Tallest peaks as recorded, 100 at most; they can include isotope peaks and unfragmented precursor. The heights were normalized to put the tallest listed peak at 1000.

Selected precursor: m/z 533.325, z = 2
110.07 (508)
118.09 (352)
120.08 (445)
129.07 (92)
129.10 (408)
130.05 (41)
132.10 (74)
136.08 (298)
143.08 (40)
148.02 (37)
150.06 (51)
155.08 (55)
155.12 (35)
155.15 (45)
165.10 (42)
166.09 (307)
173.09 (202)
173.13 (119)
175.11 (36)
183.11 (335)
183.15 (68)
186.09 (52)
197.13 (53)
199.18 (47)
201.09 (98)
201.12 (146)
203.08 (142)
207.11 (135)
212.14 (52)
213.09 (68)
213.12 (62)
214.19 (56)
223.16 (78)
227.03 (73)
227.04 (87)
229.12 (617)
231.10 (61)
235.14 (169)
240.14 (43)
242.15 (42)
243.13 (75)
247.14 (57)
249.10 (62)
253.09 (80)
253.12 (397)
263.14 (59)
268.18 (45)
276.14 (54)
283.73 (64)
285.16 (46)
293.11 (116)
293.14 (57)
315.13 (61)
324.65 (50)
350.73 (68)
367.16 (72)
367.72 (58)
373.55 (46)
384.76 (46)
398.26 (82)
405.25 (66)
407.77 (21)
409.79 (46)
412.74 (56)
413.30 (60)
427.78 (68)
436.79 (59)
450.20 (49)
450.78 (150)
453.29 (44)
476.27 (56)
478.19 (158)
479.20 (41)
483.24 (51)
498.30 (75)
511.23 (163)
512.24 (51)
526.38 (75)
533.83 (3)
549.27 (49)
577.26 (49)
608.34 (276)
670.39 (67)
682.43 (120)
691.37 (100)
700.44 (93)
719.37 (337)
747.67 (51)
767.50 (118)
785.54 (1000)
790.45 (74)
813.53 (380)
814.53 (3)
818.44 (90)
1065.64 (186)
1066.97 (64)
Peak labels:
  166.09 y_1
  253.12 y_2
  413.30 b_3
  526.38 b_4
  700.44 b_6
  350.73 b_6(2+)
  813.53 b_7
  450.78 b_8(2+)
  268.18 b_2-17
  682.43 b_6-18
  398.26 b_7-18(2+)
  785.54 a_7
  1065.64 precursor
  120.08 imm. F
  814.53 b_7 isotope
Sequence: KRKISSLSF
Probability: 99%
Molecular formula: C48H84N14O13
Calculated mass: 1064.6342 Da
Protein: Protein FAM50A (FAM50A, Q14320)
Location: 114-122
Taxon: Homo sapiens
Observed mass: 1064.635 Da

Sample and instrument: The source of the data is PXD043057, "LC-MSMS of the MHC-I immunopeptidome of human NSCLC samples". This sample is of Homo sapiens origin. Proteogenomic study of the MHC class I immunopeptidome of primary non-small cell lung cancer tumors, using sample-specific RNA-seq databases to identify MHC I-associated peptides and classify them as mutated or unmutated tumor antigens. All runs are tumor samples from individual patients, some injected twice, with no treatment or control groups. Recorded for this sample: material: lung tumor tissue; clinical group: non-small cell lung carcinoma; extract: MHC class I immunoprecipitation (W6/32), eluted peptides. Peptides analyzed as is, no protease digest. Acquisition instrument: orbitrap.